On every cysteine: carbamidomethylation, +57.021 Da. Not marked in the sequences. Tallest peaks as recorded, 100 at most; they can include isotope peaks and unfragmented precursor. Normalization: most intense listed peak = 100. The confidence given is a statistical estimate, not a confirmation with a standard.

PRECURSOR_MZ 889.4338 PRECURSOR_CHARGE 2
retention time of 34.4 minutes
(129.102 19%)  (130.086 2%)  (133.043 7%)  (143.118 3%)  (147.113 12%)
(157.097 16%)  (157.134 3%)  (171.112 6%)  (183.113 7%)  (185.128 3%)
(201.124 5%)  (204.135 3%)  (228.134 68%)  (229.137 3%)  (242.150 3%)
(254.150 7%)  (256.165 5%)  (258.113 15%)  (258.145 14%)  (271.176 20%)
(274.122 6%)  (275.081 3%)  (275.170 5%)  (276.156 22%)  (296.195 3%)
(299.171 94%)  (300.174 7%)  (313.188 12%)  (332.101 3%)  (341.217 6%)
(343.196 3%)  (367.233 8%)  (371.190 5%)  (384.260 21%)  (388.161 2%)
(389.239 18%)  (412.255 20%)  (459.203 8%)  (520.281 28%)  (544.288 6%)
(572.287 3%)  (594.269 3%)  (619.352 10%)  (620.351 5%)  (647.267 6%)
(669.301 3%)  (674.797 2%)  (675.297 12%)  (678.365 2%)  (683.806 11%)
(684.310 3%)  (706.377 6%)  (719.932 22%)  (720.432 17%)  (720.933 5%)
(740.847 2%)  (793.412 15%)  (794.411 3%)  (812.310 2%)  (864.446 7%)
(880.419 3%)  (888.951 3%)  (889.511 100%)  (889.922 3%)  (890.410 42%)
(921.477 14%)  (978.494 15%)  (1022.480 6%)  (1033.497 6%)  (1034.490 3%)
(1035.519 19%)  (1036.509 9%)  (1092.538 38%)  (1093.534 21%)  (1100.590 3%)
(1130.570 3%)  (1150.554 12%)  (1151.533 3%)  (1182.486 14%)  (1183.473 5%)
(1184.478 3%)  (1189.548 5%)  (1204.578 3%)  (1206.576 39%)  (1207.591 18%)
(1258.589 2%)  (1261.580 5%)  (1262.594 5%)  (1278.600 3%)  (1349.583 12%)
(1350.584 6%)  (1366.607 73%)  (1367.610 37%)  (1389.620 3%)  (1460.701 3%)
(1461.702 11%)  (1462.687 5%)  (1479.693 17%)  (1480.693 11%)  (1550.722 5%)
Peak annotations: 147.113 y1 +K | 276.156 y2 +E | 389.239 y3 +I | 520.281 y4 +M | 619.352 y5 +V | 706.377 y6 +S | 793.412 y7 +S | 864.446 y8 +A | 921.477 y9 +G | 978.494 y10 +G | 1035.519 y11 +G | 1092.538 y12 +G | 1206.576 y13 +N | 1366.607 y14 +C | 683.806 y14^2 | 1479.693 y15 +I | 1550.722 y16 +A | 157.097 b2 +GV | 228.134 b3 +A | 299.171 b4 +A | 412.255 b5 +I | 572.287 b6 +C | 1258.589 b15 | 1389.620 b16 +M | 130.086 y1-NH3 | 258.145 y2-H2O | 1189.548 y13-NH3 | 1349.583 y14-NH3 | 674.797 y14-H2O^2 | 675.297 y14-NH3^2 | 669.301 b7-NH3 | 129.102 a2 | 271.176 a4 | 384.260 a5 | 544.288 a6 | 880.419 parent-H2O^2 | 143.118 int(VA-CO) | 157.134 int(AI-CO) | 171.112 int(VA) | 185.128 int(AI) | 242.150 int(VAA) | 256.165 int(AAI) | 274.122 int(IC) | 275.081 int(CN) | 332.101 int(CNG) | 459.203 int(AICN) | 133.043 imm. C(cam) | 229.137 b3+i | 300.174 b4+i | 620.351 y5+i | 684.310 y14^2+i | 794.411 y7+i | 1093.534 y12+i | 1350.584 y14-NH3+i | 1367.610 y14+i | 1480.693 y15+i
ID: GVAAICNGGGGASSVMIEK - very high, 99%
Modifications: only the fixed ones | Chemical formula: C72H124N22O26S2 | Precursor mass error: +1.8 ppm | Cleavages seen: 17 of 18 | Source protein: acetyl-CoA C-acetyltransferase (PSYICH_LOCUS9328, A0A9P0CYT3) | Species: Psylliodes chrysocephalus | Order taken from the database: G1-V2

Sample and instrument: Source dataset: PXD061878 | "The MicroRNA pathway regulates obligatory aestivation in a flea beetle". The sample was prepared from Psylliodes chrysocephalus. Whole bodies of four females pooled, urea/thiourea extraction, chloroform/methanol precipitation, trypsin digestion in RapiGest, C18 StageTip cleanup; nano-LC reversed phase on Q Exactive HF, data-dependent top-10 HCD, label-free quantification in MaxQuant. Experimental condition: material: whole body, adult females (pool of 4). Peptides were generated by digestion with trypsin. The fragmentation method was HCD.